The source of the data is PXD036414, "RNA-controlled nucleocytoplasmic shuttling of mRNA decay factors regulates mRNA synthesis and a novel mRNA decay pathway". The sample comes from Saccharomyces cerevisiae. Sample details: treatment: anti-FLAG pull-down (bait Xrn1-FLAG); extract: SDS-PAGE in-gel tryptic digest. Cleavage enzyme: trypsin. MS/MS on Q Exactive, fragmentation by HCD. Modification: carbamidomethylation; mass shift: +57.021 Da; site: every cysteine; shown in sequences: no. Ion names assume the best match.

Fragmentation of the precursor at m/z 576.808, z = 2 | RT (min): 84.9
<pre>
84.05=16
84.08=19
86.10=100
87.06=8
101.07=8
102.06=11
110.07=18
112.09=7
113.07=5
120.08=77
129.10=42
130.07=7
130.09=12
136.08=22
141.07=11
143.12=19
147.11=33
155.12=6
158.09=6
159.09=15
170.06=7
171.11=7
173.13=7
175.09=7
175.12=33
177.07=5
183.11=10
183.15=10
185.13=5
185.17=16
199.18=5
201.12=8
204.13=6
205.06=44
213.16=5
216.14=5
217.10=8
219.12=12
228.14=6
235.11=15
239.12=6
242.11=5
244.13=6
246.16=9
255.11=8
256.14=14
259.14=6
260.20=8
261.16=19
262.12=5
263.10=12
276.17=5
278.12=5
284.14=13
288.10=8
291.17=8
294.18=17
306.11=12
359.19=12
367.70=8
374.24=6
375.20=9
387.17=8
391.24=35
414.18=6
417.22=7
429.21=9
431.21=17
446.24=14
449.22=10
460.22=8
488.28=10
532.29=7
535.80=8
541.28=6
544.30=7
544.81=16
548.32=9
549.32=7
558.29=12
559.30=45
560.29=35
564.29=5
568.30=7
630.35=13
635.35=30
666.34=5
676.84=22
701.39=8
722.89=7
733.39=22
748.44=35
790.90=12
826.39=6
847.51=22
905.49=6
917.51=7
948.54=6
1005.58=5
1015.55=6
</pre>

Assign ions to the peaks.
86.10: imm L/I, 120.08: imm F, 205.06: b2, 129.10: y1-H2O, 748.44: y6, 147.11: y1, 635.35: y5, 847.51: y7, 261.16: y2, 84.08: imm K-NH3, 544.81: precursor-CH4SO 2+, 130.09: y1-NH3, 306.11: b3, 141.07: b2-CH4SO, 488.28: y4, 87.06: imm N, 288.10: b3-H2O, 387.17: b4-H2O, 568.30: precursor-NH3 2+, 244.13: y2-NH3, 374.24: y3, 242.11: b3-CH4SO, 1005.58: y9, 278.12: a3, 177.07: a2

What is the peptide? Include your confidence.
M(+15.99)GTVIFNLNK (prob. 99%)

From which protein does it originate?
Tricalbin-2 (TCB2, P48231), residues 459 to 468.

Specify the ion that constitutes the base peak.
m/z 86.10: imm L/I, the immonium ion of leucine or isoleucine.

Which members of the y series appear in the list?
y1, y2, y3, y4, y5, y6, y7 and y9.

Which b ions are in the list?
b2 and b3.